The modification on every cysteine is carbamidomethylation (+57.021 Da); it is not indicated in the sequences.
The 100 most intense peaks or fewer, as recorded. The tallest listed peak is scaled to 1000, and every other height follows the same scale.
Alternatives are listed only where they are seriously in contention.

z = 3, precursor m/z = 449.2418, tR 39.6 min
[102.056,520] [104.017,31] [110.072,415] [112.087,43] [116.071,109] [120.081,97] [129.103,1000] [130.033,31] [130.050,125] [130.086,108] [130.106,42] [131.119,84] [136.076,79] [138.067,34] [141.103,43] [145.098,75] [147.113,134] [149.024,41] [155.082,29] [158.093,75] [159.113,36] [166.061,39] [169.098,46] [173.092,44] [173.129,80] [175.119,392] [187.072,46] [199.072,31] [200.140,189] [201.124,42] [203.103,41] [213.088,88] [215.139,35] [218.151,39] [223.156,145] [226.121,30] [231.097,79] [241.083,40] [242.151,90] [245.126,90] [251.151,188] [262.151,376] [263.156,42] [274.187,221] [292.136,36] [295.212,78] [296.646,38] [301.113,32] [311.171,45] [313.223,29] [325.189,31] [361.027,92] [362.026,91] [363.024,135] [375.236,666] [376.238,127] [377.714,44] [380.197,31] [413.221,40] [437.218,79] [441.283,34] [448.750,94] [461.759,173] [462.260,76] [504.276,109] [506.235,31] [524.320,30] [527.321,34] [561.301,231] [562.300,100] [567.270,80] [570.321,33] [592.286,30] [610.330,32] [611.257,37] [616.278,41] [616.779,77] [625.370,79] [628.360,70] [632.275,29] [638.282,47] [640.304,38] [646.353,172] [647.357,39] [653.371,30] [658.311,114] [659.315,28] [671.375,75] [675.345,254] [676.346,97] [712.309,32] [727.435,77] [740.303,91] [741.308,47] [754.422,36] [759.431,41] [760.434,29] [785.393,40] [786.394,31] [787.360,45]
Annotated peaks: 175.119 y(1), 262.151 y(2), 375.236 y(3), 504.276 y(4), 561.301 y(5), 675.345 y(6), 200.140 b(2), 313.223 b(3), 441.283 b(4), 671.375 b(6), 158.093 y(1)-NH3, 245.126 y(2)-NH3, 658.311 y(6)-NH3, 787.360 y(7)-NH3, 295.212 b(3)-H2O, 524.320 b(5)-H2O, 301.113 ENG internal, 102.056 imm. E, 112.087 imm. R-NH3, 263.156 y(2) isotope, 376.238 y(3) isotope, 562.300 y(5) isotope, 659.315 y(6)-NH3 isotope, 676.346 y(6) isotope
Match: AKLQTENGELSR
Assignment confidence: 99%
Modifications: none
Precursor mass error: +2.8 ppm
Intensity explained: 38%
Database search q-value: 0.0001
Neutral mass: 1344.704 Da

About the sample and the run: Species in the dataset: Homo sapiens and Mus musculus. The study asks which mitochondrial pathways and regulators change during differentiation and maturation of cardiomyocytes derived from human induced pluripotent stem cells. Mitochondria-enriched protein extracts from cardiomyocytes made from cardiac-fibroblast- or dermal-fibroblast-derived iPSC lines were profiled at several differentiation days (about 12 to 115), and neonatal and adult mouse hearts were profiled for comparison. Recorded for this sample: material: iPSC-derived cardiomyocytes; time: day 39 of differentiation; extract: mitochondria-enriched protein extract. enzyme=trypsin. Acquired on Q Exactive.